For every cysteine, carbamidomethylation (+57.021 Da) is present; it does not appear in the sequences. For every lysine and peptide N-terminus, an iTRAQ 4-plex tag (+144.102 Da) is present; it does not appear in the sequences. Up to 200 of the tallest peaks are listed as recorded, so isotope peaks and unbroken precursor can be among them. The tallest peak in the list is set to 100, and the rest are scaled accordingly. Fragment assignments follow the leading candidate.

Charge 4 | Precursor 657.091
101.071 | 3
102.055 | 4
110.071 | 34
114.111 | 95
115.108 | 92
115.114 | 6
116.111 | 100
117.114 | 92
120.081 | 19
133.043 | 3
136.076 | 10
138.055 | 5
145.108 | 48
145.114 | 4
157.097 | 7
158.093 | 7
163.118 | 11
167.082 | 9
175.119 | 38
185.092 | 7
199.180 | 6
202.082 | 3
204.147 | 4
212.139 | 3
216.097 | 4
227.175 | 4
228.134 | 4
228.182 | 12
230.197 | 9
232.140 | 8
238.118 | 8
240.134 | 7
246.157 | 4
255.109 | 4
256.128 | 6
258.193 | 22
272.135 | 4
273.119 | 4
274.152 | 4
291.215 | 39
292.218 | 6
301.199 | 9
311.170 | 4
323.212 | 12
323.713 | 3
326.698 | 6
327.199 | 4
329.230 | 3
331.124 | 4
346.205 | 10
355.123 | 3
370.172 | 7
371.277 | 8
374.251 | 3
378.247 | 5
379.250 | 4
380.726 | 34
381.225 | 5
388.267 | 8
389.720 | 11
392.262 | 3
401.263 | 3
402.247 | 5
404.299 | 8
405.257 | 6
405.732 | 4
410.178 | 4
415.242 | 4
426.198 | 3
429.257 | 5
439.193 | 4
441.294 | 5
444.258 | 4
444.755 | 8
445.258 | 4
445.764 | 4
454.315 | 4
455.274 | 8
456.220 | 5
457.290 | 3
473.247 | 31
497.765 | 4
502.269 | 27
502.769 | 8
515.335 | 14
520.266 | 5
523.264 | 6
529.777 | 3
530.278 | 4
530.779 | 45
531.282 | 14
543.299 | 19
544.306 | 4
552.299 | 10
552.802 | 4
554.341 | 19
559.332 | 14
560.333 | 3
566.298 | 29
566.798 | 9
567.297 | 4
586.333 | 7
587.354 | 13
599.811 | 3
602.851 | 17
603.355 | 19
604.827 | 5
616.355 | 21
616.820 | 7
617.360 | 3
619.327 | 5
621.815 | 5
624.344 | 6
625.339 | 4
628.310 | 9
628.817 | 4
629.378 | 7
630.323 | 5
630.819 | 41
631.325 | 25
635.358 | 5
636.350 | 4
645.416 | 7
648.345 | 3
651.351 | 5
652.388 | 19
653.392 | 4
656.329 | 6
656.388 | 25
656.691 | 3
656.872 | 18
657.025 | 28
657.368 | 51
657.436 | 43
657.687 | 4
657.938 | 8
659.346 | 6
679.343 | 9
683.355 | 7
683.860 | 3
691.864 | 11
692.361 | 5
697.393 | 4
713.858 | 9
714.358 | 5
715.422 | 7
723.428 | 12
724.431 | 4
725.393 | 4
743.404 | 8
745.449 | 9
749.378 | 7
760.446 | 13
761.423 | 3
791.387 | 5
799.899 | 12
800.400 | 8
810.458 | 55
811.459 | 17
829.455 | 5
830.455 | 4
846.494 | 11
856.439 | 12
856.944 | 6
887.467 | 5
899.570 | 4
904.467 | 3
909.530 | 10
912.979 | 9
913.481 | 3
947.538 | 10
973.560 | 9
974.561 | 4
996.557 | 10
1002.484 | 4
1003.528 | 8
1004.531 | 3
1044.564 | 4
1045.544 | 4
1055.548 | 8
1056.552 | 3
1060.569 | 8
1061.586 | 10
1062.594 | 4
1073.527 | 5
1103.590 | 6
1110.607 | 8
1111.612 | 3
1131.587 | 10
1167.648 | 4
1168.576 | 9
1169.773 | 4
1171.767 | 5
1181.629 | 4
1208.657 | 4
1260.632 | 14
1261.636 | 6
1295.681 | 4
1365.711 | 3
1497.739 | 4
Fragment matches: y1 175.119, y4 515.335, y5 652.388, y5 2+ 326.698, y6 723.428, y7 810.458, y7 2+ 405.732, y8 909.530, y9 996.557, y10 1110.607, y11 1181.629, y13 1365.711, b1 258.193, b3 645.416, b3 2+ 323.212, b4 760.446, b4 2+ 380.726, b5 2+ 444.755, b6 1003.528, b6 2+ 502.269, b7 2+ 530.779, b8 1131.587, b8 2+ 566.298, b9 1260.632, b9 2+ 630.819, b10 2+ 679.343, y1-NH3 158.093, y5-NH3 635.358, b9-H2O 2+ 621.815, b11-H2O 2+ 713.858, b12-H2O 1497.739, b12-H2O 2+ 749.378, a1 230.197, a8 1103.590, internal-PS-CO 157.097, internal-PS-H2O 167.082, internal-PS 185.092, internal-LL-CO 199.180, internal-NS 202.082, internal-LL 227.175, internal-NL 228.134, internal-PSA-H2O 238.118, internal-SAN-H2O 255.109, internal-PSA 256.128, internal-SAN 273.119, internal-PSAN 370.172, internal-SAHN 410.178, imm Q 101.071, imm E 102.055, imm H 110.071, tag ion 145.108, reporter ion 114.111, reporter ion 115.108, reporter ion 115.114, reporter ion 116.111, reporter ion 117.114, b3 2+ isotope 323.713, y5 2+ isotope 327.199, b4 2+ isotope 381.225, b5 2+ isotope 445.258, b5 2+ 2nd isotope 445.764, b6 2+ isotope 502.769, b7 2+ isotope 531.282, b8 2+ isotope 566.798, b8 2+ 2nd isotope 567.297, b9 2+ isotope 631.325, y5 isotope 653.392, b11-H2O 2+ isotope 714.358, y6 isotope 724.431, y7 isotope 811.459, b6 isotope 1004.531, y10 isotope 1111.612, b9 isotope 1261.636
Likeliest peptide: LKDDQDGAEPSANSVSAHNLLR
ID confidence: almost certain, 99%
Modifications: only the fixed ones | Formula: C104[13C]6H181N33[15N]2O39 | Intensity explained: 54% | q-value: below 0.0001 | From protein: Spermatogenesis-associated protein 20 (Spata20, Q80YT5) | Protein positions: 638-659 | Organism: Mus musculus | Observed mass: 2624.335 Da | Order taken from the database: K2-D3, N19-L21

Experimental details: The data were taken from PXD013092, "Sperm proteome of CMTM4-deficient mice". Sampled organism(s): Mus musculus. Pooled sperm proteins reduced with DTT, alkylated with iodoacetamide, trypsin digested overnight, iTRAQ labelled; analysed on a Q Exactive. Recorded for this sample: material: sperm; itraq mix: Cmtm4 knockout and wild type. The digest was prepared with trypsin. The spectra were recorded on Q Exactive.